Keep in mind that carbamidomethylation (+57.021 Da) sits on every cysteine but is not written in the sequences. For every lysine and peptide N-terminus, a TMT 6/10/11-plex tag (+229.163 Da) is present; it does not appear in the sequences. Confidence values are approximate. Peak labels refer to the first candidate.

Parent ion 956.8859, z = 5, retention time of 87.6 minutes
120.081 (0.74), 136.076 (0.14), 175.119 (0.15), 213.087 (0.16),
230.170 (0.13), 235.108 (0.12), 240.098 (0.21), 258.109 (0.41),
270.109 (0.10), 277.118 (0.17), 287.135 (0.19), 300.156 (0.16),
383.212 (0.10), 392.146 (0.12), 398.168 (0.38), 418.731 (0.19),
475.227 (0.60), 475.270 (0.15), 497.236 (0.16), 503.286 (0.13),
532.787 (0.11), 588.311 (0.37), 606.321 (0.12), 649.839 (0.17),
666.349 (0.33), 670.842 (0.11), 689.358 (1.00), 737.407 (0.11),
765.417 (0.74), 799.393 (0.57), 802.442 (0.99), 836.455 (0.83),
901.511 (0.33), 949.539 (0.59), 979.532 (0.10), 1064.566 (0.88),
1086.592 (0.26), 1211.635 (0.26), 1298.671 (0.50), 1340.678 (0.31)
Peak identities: immonium F (120.081), immonium Y (136.076), y1 (175.119), internal PD (213.087), whole tag (230.170), internal EQ-H2O (240.098), internal EQ (258.109), internal PDG (270.109), internal FE (277.118), y2-NH3 (287.135), internal ALD (300.156), internal DFE (392.146), internal PDGQ (398.168), y4 (475.227), internal PDGQV (497.236), b2 (503.286), y5 (588.311), y12^2+ (649.839), b3 (666.349), y6 (689.358), internal EKSY (737.407), b4 (765.417), y7 (802.442), b5 (836.455), y8 (901.511), b6 (949.539), b7 (1064.566), y10 (1086.592), b8 (1211.635), y12 (1298.671), b9 (1340.678)
Hits:
  LCYVALDFEQEMATAASSSSLEKSYELPDGQVITIGNER | very likely
PTMs: only the fixed ones
Monoisotopic mass: 4779.3665 Da
Precursor neutral mass: 4779.393 Da

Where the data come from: Sample organism: Mus musculus. Sample details: strain: C57BL/6N; material: small intestine; extract: glycopeptide enriched (ZIC-HILIC); sex: 5 male and 5 female mice plus pooled reference in one TMT set. Proteolysis: trypsin. The measurements used Orbitrap Exploris 240 as the mass spectrometer and HCD for fragmentation.